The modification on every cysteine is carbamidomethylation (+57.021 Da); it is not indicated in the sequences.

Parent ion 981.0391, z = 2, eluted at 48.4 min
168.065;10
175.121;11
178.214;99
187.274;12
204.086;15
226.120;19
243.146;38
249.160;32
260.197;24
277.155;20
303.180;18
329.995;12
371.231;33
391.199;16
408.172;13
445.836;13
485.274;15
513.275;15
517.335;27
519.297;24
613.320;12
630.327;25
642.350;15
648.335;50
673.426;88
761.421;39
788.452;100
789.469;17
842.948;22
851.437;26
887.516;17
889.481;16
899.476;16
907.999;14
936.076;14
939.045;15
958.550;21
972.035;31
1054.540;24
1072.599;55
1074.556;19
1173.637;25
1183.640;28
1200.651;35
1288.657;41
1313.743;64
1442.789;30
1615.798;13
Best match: HPNVISLQKVFLSHADR (90%)
Theoretical neutral mass: 1960.0643 Da
Precursor mass error: -0.3 ppm
Backbone bonds with an ion: 4 of 16
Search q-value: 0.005
Measured neutral mass: 1960.064 Da
Residues the ladder does not order: H1-S6, K9-D16
Peak labels:
168.065;10 "unassigned"
175.121;11 "y_1"
178.214;99 "unassigned"
187.274;12 "unassigned"
204.086;15 "unassigned"
226.120;19 "unassigned"
243.146;38 "unassigned"
249.160;32 "unassigned"
260.197;24 "unassigned"
277.155;20 "unassigned"
303.180;18 "unassigned"
329.995;12 "unassigned"
371.231;33 "unassigned"
391.199;16 "unassigned"
408.172;13 "unassigned"
445.836;13 "unassigned"
485.274;15 "unassigned"
513.275;15 "unassigned"
517.335;27 "unassigned"
519.297;24 "unassigned"
613.320;12 "unassigned"
630.327;25 "b_6-H2O"
642.350;15 "unassigned"
648.335;50 "b_6"
673.426;88 "unassigned"
761.421;39 "b_7"
788.452;100 "unassigned"
789.469;17 "unassigned"
842.948;22 "unassigned"
851.437;26 "unassigned"
887.516;17 "unassigned"
889.481;16 "b_8"
899.476;16 "unassigned"
907.999;14 "unassigned"
936.076;14 "unassigned"
939.045;15 "unassigned"
958.550;21 "unassigned"
972.035;31 "parent-H2O++"
1054.540;24 "unassigned"
1072.599;55 "y_9"
1074.556;19 "unassigned"
1173.637;25 "unassigned"
1183.640;28 "y_10-NH3"
1200.651;35 "y_10"
1288.657;41 "unassigned"
1313.743;64 "y_11"
1442.789;30 "unassigned"
1615.798;13 "unassigned"

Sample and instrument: Sample species: Macaca mulatta. Sample conditions: material: depleted plasma; health: cortical injury of primary motor cortex; time: 14 days after injury (before second infusion). Digestion enzyme: trypsin. Acquisition details: instrument Orbitrap Fusion Lumos, fragmentation HCD.